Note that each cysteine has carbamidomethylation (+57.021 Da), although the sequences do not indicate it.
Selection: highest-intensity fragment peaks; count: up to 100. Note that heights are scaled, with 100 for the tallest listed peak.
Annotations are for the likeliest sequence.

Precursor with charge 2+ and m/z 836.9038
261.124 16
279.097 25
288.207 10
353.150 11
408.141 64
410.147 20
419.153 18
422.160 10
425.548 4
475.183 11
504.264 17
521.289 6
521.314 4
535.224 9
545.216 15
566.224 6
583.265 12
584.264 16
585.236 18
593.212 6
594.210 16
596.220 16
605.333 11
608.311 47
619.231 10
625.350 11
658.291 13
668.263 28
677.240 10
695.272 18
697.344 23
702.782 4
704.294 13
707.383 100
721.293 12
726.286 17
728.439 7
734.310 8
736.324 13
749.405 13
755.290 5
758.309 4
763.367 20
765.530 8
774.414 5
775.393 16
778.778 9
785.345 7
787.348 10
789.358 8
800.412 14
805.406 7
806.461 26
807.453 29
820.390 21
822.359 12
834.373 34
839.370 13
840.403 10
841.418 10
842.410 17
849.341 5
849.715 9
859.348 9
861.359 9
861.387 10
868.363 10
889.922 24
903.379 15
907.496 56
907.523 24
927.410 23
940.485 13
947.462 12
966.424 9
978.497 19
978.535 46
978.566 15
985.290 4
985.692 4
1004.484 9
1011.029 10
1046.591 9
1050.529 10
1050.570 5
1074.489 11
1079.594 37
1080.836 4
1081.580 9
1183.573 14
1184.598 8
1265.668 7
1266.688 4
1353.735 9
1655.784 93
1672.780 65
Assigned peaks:
521.289 y(4)
608.311 y(5)
707.383 y(6)
806.461 y(7)
907.496 y(8)
978.535 y(9)
1079.594 y(10)
1265.668 y(11)
279.097 b(2)
408.141 b(3)
594.210 b(4)
695.272 b(5)
966.424 b(8)
504.264 y(4)-17
849.341 b(7)-18
566.224 a(4)
Peptide matches:
* YDEWTATVVSAFQR (prob. 0.99)
Modifications: none | Molecular formula: C76H109N19O24 | Theoretical neutral mass: 1671.7893 Da | Precursor error: +2.2 ppm | Bond coverage: 9 of 13 | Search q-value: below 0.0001 | Protein match: N-acetylmuramoyl-L-alanine amidase (CCNA_02650, A0A0H3CAA9) | Residues: 201-214 | Protein's organism: Caulobacter vibrioides | Residues whose order the peaks leave open: Y1-D2, A11-R14

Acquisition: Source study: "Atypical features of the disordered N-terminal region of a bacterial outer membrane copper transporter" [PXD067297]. Sample from Caulobacter vibrioides NA1000. The digest was prepared with trypsin. The peptides were measured on timsTOF Pro.